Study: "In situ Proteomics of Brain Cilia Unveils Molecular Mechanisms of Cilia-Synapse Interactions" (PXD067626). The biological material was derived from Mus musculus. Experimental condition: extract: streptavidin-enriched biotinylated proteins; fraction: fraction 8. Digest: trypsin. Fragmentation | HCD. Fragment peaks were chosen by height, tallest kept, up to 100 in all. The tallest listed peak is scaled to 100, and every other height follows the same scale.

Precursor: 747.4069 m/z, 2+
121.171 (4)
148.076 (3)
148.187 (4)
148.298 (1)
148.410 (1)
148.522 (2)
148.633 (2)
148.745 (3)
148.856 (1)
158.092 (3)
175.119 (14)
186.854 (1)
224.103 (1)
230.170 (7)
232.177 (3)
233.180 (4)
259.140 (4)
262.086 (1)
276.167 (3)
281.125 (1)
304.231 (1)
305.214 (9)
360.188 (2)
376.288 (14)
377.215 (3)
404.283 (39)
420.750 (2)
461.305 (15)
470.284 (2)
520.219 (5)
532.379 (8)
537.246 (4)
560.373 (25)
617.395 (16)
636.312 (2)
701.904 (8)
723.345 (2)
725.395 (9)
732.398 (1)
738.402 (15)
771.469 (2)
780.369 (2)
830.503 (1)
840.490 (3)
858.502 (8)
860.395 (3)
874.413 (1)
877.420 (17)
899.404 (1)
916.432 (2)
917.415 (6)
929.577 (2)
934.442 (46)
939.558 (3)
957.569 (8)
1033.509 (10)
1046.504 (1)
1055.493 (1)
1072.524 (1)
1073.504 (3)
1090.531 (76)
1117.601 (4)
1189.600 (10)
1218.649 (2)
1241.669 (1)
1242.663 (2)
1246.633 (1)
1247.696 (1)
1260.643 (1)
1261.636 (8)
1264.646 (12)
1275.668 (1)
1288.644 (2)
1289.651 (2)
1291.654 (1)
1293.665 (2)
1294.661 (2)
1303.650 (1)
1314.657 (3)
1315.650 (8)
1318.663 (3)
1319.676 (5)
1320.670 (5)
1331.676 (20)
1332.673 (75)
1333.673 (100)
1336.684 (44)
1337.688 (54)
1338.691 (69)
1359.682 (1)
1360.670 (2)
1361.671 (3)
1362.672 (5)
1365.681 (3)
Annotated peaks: 1090.53 [y11] | 934.44 [y9] | 404.28 [b1] | 560.37 [b3] | 877.42 [y8] | 617.40 [b4] | 738.40 [p-H2O²⁺] | 461.31 [b2] | 175.12 [y1] | 376.29 [a1] | 1033.51 [y10] | 305.21 [cleaved tag] | 957.57 [b8] | 532.38 [a3] | 858.50 [b7] | 917.42 [y9-NH3] | 520.22 [y4-NH3] | 1117.60 [b9] | 537.25 [y4] | 259.14 [y2-NH3] | 158.09 [y1-NH3] | 1073.50 [y11-NH3] | 840.49 [b7-H2O] | 276.17 [y2] | 860.40 [y8-NH3] | 377.22 [y3] | 939.56 [b8-H2O] | 636.31 [y5] | 1218.65 [b10] | 360.19 [y3-NH3] | 723.35 [y6] | 771.47 [b6] | 929.58 [a8] | 780.37 [y7] | 916.43 [y9-H2O] | 1072.52 [y11-H2O] | 830.50 [a7] | 262.09 [internal C(cam)T]
Interpretation: (tmtpro)-VGVGPGSVC(cam)TTR - 0.99
Matched intensity: 43%
Bonds covered: 11 of 11
Protein's organism: Mus musculus
Observed mass: 1492.799 Da
Residues the ladder does not order: none